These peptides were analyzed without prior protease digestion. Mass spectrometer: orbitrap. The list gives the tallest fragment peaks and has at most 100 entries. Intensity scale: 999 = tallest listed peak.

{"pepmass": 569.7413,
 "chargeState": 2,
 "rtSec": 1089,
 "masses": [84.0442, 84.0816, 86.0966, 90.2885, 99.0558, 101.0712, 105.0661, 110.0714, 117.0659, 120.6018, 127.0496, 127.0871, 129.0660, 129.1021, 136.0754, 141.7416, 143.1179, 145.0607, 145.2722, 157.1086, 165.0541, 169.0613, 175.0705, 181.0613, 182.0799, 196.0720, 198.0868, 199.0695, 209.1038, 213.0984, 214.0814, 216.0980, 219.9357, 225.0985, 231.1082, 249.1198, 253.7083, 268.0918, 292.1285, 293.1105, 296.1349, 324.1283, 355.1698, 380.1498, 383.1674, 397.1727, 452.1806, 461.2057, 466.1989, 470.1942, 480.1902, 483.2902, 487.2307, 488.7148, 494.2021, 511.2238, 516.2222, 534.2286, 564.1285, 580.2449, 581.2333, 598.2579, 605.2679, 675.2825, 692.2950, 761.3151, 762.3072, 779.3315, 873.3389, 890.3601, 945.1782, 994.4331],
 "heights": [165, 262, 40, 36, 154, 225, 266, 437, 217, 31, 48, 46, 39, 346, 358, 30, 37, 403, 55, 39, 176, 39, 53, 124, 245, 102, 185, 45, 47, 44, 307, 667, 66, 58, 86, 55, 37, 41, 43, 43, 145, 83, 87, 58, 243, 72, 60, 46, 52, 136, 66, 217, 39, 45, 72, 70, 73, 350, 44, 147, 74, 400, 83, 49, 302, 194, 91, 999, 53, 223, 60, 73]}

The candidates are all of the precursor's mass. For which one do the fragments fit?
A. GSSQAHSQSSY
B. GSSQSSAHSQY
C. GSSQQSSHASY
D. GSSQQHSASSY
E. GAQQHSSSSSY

Which one? B, GSSQSSAHSQY. Matched b and y ion counts: 4 for A, 8 for B, 4 for C, 4 for D and 2 for E.

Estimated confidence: 0.99
Fragment annotation:
y7	779.3315
int. SQ	216.0980
imm H	110.0714
b2	145.0607
imm Y	136.0754
y4	534.2286
b3-H2O	214.0814
y6	692.2950
y1	182.0799
int. SSAH	383.1674
imm Q	101.0712
y8-NH3	890.3601
a2	117.0659
y7-H2O	761.3151
int. SQ-H2O	198.0868
imm Q-NH3	84.0442
int. SAH	296.1349
b10-H2O++	470.1942
y7-NH3	762.3072
y5	605.2679
y9	994.4331
y4-H2O	516.2222
y3	397.1727
int. HS	225.0985
y3-NH3	380.1498
int. SS	175.0705
y6-NH3	675.2825
b2-H2O	127.0496
int. AH	209.1038
y9-H2O++	488.7148
y2-NH3	293.1105
y2-H2O	292.1285